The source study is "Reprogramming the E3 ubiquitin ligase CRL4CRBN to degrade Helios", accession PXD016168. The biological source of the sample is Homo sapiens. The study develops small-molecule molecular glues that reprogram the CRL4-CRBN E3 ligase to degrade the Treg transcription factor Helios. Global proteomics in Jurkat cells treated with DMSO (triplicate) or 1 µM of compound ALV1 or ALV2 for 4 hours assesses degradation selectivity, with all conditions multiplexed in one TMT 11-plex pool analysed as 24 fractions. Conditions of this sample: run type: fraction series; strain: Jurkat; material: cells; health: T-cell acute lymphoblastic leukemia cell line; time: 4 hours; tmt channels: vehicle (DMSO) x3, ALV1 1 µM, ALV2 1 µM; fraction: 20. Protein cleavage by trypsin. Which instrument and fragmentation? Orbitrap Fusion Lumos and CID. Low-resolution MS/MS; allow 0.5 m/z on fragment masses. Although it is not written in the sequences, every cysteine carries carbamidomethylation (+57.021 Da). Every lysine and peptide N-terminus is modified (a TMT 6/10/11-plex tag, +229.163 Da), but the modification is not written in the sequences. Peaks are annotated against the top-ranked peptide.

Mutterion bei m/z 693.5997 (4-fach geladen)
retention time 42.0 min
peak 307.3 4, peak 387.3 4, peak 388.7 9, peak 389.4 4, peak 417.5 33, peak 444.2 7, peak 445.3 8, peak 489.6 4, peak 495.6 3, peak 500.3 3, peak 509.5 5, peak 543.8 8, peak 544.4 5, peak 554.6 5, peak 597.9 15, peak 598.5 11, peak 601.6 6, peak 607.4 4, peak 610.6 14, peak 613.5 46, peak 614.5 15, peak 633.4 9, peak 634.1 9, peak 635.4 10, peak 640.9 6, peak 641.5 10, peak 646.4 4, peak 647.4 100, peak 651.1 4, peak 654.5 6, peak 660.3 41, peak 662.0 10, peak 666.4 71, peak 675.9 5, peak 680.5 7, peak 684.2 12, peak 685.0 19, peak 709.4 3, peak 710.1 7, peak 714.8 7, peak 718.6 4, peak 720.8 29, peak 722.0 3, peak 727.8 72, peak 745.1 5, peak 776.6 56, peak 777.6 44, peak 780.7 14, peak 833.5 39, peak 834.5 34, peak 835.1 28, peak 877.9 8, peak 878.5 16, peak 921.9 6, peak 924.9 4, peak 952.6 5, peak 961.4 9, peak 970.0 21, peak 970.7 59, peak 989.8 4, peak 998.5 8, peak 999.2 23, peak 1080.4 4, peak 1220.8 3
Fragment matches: y7++ 554.6; y8++ +S 597.9; y9++ +A 633.4; y10++ +T 684.2; y11++ +S 727.8; y14++ +SDV 877.9; y15++ +S 921.9; y16++ +P 970.0; y16+++ 647.4; y17++ +G 998.5; y17+++ 666.4; y18++ +Y 1080.4; y18+++ 720.8; b3 +TGG 445.3; b5 +PA 613.5; b7 +YG 833.5; b11++ 610.6; b12++ +V 660.3; b11-H2O++ 601.6; b12-H2O++ 651.1; b14-H2O++ 745.1; b15-H2O++ 780.7; a3 or b7++ 417.5; b6 or y20+++ 776.6; b5 isotope 614.5
Putative IDs: {"TGGPAYGPSSDVSTASETESEKR": 0.99}
Modifications: only the fixed ones | Formula: C110[13C]8H189N29[15N]2O45 | Explained intensity: 61% | Bond coverage: 12 of 22 | Source protein: RNA-binding protein FXR2 (FXR2, P51116) | Order not shown by the fragments: T1-G3, P4-A5, S10-D11, E17-R23